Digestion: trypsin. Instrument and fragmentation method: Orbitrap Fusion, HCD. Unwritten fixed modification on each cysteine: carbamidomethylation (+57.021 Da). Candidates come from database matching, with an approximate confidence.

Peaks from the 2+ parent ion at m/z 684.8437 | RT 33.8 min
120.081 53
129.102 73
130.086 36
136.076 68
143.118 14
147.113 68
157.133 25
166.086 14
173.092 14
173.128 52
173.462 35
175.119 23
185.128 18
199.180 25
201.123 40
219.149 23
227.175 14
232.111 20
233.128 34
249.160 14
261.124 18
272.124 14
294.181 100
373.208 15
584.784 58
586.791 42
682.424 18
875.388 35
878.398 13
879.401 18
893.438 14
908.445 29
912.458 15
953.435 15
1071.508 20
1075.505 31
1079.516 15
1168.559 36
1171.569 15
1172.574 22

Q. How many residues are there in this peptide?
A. 11 residues long.

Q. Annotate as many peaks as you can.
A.
ion	m/z
y1	147.113
y2	294.181
y7	908.445
y8	1071.508
y9	1168.559
y9^2+	584.784
b2	201.123
b9	1075.505
y1-H2O	129.102
y1-NH3	130.086
a2	173.128
int. PY-CO	233.128
int. PY	261.124
immonium F	120.081
immonium Y	136.076

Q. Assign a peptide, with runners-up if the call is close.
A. LSPYLDRDDFK 99%

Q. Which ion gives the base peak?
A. m/z 294.181 is labelled y2, which refers to the last 2 residues (FK), charge 1+.

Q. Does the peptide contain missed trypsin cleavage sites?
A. 1, after R7.